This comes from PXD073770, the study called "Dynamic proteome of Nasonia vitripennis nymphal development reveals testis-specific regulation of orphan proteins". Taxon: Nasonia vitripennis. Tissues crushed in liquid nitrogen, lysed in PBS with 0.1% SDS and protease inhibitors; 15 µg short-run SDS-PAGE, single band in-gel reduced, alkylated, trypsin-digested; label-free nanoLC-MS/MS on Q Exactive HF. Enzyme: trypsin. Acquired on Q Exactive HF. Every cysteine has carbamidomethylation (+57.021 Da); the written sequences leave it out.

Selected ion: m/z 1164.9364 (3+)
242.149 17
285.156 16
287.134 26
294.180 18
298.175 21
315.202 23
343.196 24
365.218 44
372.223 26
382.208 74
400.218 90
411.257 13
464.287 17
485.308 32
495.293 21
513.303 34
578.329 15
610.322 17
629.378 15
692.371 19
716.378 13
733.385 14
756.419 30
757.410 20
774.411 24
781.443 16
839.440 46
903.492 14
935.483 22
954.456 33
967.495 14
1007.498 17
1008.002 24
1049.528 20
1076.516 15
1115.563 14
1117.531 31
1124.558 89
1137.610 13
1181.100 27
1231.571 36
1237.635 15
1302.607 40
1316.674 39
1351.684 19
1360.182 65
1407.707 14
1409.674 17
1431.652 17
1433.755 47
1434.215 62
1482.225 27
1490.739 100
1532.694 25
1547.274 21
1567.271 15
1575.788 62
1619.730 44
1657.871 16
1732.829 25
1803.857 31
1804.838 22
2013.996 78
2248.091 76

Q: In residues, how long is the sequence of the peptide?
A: The peptide has 33 residues.

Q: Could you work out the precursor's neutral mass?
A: It comes to 3491.787 Da, via (m/z − 1.00728) × 3.

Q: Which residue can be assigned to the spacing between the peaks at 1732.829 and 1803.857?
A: Observed 71.028, residue mass 71.037, matched to alanine (A).

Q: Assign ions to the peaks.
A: 294.180: y_2 +FK; 365.218: y_3 +A; 464.287: y_4 +V; 578.329: y_5 +N; 692.371: y_6 +N; 839.440: y_7 +F; 954.456: y_8 +D; 1117.531: y_9 +Y; 1231.571: y_10 +N; 1302.607: y_11 +A; 1431.652: y_12 +E; 1532.694: y_13 +T; 1619.730: y_14 +S; 1732.829: y_15 +L; 1803.857: y_16 +A; 2013.996: y_18 +PI; 1007.498: y_18^2; 2248.091: y_20 +PH; 1124.558: y_20^2; 1181.100: y_21^2 +I; 1237.635: y_22^2 +L; 1316.674: y_24^2 +GT; 1360.182: y_25^2 +S; 1490.739: y_27^2 +NF; 1547.274: y_28^2 +I; 1575.788: y_29^2 +G; 343.196: b_4; 400.218: b_5 +G; 513.303: b_6 +I; 774.411: b_8 +NF; 1351.684: y_25-17^2; 1482.225: y_27-17^2; 1567.271: y_29-17^2; 382.208: b_5-18; 495.293: b_6-18; 610.322: b_7-17; 1115.563: b_12-17; 315.202: a_4; 372.223: a_5; 485.308: a_6; 242.149: int ALG; 285.156: int GIN; 629.378: int PHPIAL; 1008.002: y_18^2 M+1

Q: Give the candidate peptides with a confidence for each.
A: SAALGINFSGTLIPHPIALSTEANYDFNNVAFK
How sure: 0.99

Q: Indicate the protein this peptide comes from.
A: Apolipophorins (100120378, A0A7M7G5E8), residues 1638 to 1670.

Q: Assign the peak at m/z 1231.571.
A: The ion y_10 accounts for m/z 1231.571: the last 10 residues (NYDFNNVAFK), charge 1+.

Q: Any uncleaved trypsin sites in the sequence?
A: Zero missed sites.